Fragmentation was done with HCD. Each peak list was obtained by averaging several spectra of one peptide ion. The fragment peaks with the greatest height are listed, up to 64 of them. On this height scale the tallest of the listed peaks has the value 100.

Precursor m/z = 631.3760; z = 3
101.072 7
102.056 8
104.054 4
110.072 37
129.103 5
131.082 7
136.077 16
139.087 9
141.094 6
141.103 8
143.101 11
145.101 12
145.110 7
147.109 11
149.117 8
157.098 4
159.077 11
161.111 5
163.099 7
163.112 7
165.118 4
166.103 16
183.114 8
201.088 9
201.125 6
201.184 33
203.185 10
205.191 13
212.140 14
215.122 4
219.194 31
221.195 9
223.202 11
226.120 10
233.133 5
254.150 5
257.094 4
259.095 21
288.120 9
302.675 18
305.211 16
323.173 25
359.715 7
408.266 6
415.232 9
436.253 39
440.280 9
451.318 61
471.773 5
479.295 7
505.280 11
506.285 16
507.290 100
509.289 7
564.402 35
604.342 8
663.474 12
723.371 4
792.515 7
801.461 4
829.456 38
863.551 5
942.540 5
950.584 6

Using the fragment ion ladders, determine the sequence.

A precursor at m/z 631.3760 with charge 3+ means a neutral mass of 1891.106 Da.

y fragments, read from the C-terminus, starting with one water and one proton (19.018):
y1 451.318: +432.300 = K(+304.21)
y2 564.402: +113.084 = L/I
y3 663.474: +99.072 = V
y4 792.515: +129.041 = E
y5 863.551: +71.036 = A
y6 950.584: +87.033 = S
MH+ minus the last y ion: 941.53 = a gap that this step does not resolve

The b series is read from the N-terminus and starts from a proton (1.007):
b1 436.253: +435.246 = M with the terminal +304.21
b2 507.290: +71.037 = A
b3 604.342: +97.052 = P
b5 829.456: +225.114 = a gap that may be P + Q (this step gives no order)
b6 942.540: +113.084 = L/I

From these steps alone: [+304.2054]-MAP[gap 225.114]LSAEVLK[+304.2054]. Read L as L or I.

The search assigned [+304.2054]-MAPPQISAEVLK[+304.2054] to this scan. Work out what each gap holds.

PQ weighs 225.111, for the gap of 225.114.
The whole peptide comes to 1891.106 Da, against 1891.106 measured.

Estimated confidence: 99%
Interpreted peaks:
- 101.072: Q immonium
- 102.056: E immonium
- 104.054: M immonium
- 288.120: SAE internal
- 305.211: tag ion
- 323.173: PPQ internal
- 436.253: b1
- 451.318: y1
- 479.295: a2
- 507.290: b2
- 564.402: y2
- 604.342: b3
- 663.474: y3
- 792.515: y4
- 801.461: a5
- 829.456: b5
- 863.551: y5
- 942.540: b6
- 950.584: y6